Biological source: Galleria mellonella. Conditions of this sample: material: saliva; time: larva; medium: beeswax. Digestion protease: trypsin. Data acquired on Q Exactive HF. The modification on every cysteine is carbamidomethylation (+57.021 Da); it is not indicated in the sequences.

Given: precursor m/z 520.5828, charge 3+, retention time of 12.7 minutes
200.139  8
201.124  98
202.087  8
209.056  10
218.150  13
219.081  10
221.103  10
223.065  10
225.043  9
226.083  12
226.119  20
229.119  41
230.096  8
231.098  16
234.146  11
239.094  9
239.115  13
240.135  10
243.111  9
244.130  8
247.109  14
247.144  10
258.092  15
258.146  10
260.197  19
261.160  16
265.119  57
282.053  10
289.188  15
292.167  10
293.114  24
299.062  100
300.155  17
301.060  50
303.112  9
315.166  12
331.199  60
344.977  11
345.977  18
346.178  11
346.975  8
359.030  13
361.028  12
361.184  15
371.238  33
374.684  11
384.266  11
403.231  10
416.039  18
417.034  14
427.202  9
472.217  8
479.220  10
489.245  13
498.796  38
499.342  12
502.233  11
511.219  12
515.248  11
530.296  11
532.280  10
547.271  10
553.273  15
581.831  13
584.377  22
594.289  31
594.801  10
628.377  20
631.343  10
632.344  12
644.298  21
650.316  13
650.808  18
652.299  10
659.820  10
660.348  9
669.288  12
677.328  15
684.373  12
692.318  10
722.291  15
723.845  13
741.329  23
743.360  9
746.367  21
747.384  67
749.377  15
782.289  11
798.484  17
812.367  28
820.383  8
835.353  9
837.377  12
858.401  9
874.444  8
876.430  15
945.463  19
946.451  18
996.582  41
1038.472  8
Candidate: NGAEDKAQDVENAAK
Probability correct: 99%
Next best: n/a
Precursor mass error: +2.7 ppm; Explained intensity: 17%; Bonds covered: 10 of 14; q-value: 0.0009; Neutral mass: 1558.727 Da; Stretches of unproven order: N1-A3, D5-K6, A14-K15
Explained peaks: y2-NH3 201.124, y7 746.367, y9 945.463, y12-NH3++ 650.808, y3 289.188, y12-H2O++ 650.316, y2 218.150, b7-NH3 669.288, b3-NH3 226.083, y5-NH3 515.248, y6 631.343, y4 403.231, y5 532.280, y11++ 594.801, b3 243.111, y2-H2O 200.139, y8 874.444